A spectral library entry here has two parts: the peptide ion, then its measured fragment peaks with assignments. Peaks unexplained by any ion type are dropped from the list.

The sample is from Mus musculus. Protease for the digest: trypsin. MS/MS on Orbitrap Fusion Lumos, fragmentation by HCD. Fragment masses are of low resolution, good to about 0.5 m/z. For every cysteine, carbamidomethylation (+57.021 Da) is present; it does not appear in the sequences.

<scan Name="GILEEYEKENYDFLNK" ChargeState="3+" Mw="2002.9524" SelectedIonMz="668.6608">
<mz_array>120.22 129.13 136.20 143.22 171.24 243.20 261.42 284.29 413.36 503.39 521.41 586.07 636.46 662.83 732.33 796.35</mz_array>
<intensity_array>87 31 16 100 38 48 64 30 14 52 21 25 15 66 68 29</intensity_array>
<ann>"immonium F" "y(1)-H2O" "immonium Y" "a(2)" "b(2)" "y(2)-H2O" "y(2) or y(4)²⁺" "b(3)" "b(4)" "y(4)-H2O" "y(4)" "y(9)²⁺" "y(5)" "prec-H2O³⁺" "y(11)²⁺" "y(12)²⁺"</ann>
</scan>
Confidence in the match: 99%

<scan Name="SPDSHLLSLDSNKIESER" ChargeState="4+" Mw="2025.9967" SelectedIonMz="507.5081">
<mz_array>175.20 185.22 481.69 520.39 539.36 615.43 633.33 634.40 639.74 647.54 696.16</mz_array>
<intensity_array>16 14 23 38 27 83 27 12 100 81 54</intensity_array>
<ann>"y(1)" "b(2)" "y(8)²⁺" "y(4)" "y(9)²⁺" "y(5)-H2O or y(16)³⁺" "y(5)" "y(5) isotope" "y(11)²⁺" "y(17)³⁺" "y(12)²⁺"</ann>
</scan>
Confidence in the match: 99%